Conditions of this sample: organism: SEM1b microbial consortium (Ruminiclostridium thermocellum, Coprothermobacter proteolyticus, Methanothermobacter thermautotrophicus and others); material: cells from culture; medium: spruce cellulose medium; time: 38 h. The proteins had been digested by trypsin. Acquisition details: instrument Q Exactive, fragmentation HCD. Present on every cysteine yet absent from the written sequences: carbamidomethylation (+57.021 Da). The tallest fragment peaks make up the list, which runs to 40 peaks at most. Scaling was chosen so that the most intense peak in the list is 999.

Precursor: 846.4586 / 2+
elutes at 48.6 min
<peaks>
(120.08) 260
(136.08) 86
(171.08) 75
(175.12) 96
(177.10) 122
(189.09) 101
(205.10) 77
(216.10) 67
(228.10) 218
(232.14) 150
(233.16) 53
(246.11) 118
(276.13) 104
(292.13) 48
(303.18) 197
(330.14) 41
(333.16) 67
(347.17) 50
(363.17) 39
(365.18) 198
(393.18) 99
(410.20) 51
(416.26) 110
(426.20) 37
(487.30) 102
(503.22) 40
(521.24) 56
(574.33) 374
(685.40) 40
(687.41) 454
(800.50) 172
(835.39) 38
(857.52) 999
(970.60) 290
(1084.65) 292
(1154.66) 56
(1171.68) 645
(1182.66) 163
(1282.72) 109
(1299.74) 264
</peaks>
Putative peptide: STGFQSNLGIISALAGR [very high]
Modifications: none
Mass error: +1.4 ppm
Intensity explained: 92%
Backbone bonds with an ion: 15 of 16
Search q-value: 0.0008
Protein: Putative 8-amino-7-oxononanoate synthase/2-amino-3-ketobutyrate coenzyme A ligase (Cst_c23550, L7VM73)
Position in protein: 108-124
Species: Thermoclostridium stercorarium
Cleavage: one end was not made by the enzyme
Stretches of unproven order: S1-T2
Assignments:
* 857.52 = y9
* 1171.68 = y12
* 687.41 = y7
* 574.33 = y6
* 1084.65 = y11
* 970.60 = y10
* 1299.74 = y13
* 120.08 = immonium F
* 228.10 = b3-H2O
* 365.18 = a4
* 303.18 = y3
* 800.50 = y8
* 232.14 = y2
* 177.10 = internal-GF-CO
* 246.11 = b3
* 416.26 = y4
* 1282.72 = y13-NH3
* 276.13 = internal-FQ
* 487.30 = y5
* 189.09 = b2
* 393.18 = b4
* 175.12 = y1
* 205.10 = internal-GF
* 171.08 = b2-H2O
* 333.16 = internal-GFQ
* 216.10 = internal-QS
* 521.24 = b5
* 1154.66 = y12-NH3
* 330.14 = internal-QSN
* 503.22 = b5-H2O
* 363.17 = internal-FQS
* 835.39 = b8